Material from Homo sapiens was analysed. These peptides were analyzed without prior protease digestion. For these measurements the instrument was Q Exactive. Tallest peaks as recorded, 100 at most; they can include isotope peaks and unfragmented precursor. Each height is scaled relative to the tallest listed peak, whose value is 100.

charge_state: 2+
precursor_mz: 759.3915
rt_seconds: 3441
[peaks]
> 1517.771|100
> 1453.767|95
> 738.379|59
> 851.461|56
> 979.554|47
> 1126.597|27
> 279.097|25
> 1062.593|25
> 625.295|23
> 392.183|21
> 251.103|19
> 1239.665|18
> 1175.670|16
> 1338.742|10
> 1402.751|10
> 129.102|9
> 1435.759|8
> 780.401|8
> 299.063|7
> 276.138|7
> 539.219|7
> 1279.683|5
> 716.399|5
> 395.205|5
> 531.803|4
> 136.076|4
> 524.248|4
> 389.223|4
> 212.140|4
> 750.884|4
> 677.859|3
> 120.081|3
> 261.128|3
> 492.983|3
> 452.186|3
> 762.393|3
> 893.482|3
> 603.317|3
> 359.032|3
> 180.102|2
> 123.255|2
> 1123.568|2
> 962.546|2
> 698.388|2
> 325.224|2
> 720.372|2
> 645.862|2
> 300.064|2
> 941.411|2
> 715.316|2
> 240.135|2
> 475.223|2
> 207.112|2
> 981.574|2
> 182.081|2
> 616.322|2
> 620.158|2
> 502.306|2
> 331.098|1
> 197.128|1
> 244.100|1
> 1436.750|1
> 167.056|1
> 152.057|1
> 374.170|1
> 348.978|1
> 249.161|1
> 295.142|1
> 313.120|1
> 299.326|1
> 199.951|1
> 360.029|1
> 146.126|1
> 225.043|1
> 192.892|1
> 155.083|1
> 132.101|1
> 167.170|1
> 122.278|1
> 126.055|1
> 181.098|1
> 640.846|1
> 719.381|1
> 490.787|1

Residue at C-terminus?
Tyrosine (Y).

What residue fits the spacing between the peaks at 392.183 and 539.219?
Observed difference: 147.036. Matching residue: methionine (M) with oxidation. Residue mass: 147.035.

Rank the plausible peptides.
DYLM(+15.99)KILTERGY (confident)

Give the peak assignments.
182.081 -> y1 +Y, 395.205 -> y3 +RG, 524.248 -> y4 +E, 625.295 -> y5 +T, 738.379 -> y6 +L, 851.461 -> y7 +I, 979.554 -> y8 +K, 1126.597 -> y9 +M(+15.99), 1239.665 -> y10 +L, 1402.751 -> y11 +Y, 279.097 -> b2 +DY, 392.183 -> b3 +L, 539.219 -> b4 +M(+15.99), 780.401 -> b6 +KI, 893.482 -> b7 +L, 1123.568 -> b9 +TE, 1279.683 -> b10 +R, 720.372 -> y6-18, 962.546 -> y8-17, 1062.593 -> y9-64, 1338.742 -> y11-64, 374.170 -> b3-18, 475.223 -> b4-64, 603.317 -> b5-64, 716.399 -> b6-64, 762.393 -> b6-18, 251.103 -> a2, 750.884 -> precursor-17^2, 1517.771 -> precursor, 261.128 -> int LM(+15.99), 276.138 -> int M(+15.99)K, 389.223 -> int LM(+15.99)K, 502.306 -> int LM(+15.99)KI, 136.076 -> imm(Y)

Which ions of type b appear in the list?
b2, b3, b4, b6, b7, b9 and b10.

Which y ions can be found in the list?
y1, y3, y4, y5, y6, y7, y8, y9, y10 and y11.

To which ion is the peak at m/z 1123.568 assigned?
The signal at m/z 1123.568 corresponds to b9, namely the first 9 residues (DYLMKILTE), charge 1+.

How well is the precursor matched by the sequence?
Taking 759.3871 as the calculated m/z, the error equals +5.8 ppm.